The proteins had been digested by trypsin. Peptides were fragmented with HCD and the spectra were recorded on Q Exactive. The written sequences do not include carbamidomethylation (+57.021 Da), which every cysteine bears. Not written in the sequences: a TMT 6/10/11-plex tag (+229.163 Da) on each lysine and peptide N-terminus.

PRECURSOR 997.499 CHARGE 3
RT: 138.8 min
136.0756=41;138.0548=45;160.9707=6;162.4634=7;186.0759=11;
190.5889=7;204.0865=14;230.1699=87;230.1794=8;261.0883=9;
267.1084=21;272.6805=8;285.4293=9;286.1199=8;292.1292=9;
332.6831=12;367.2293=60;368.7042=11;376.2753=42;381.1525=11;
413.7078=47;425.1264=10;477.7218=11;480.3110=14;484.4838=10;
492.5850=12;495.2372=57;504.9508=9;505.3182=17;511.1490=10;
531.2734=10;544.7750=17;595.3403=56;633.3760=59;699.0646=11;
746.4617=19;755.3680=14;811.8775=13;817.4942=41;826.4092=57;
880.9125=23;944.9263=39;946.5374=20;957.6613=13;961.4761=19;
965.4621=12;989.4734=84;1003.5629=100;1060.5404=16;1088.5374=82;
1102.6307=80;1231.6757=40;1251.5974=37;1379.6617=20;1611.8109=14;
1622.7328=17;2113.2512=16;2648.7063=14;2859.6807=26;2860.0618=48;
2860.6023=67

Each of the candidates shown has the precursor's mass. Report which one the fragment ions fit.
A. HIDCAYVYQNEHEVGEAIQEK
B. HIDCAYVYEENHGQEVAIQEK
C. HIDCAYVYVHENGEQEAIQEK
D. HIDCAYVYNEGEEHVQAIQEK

Option A. The counts of b and y ions that match are 25 for A, 17 for B, 17 for C and 16 for D.

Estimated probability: 0.99
Peaks accounted for:
| m/z | ion |
|---|---|
| 136.0756 | immonium Y |
| 230.1699 | cleaved tag |
| 267.1084 | int. EH |
| 292.1292 | int. YQ |
| 367.2293 | b(1) |
| 376.2753 | y(1) |
| 381.1525 | int. NEH |
| 413.7078 | b(5)++ |
| 480.3110 | b(2) |
| 495.2372 | b(6)++ |
| 505.3182 | y(2) |
| 544.7750 | b(7)++ |
| 595.3403 | b(3) |
| 633.3760 | y(3) |
| 746.4617 | y(4) |
| 755.3680 | b(4) |
| 811.8775 | b(11)++ |
| 817.4942 | y(5) |
| 826.4092 | b(5) |
| 944.9263 | b(13)++ |
| 946.5374 | y(6) |
| 961.4761 | a(6) |
| 989.4734 | b(6) |
| 1003.5629 | y(7) |
| 1060.5404 | a(7) |
| 1088.5374 | b(7) |
| 1102.6307 | y(8) |
| 1231.6757 | y(9) |
| 1251.5974 | b(8) |
| 1379.6617 | b(9) |
| 1611.8109 | y(12) |
| 1622.7328 | b(11) |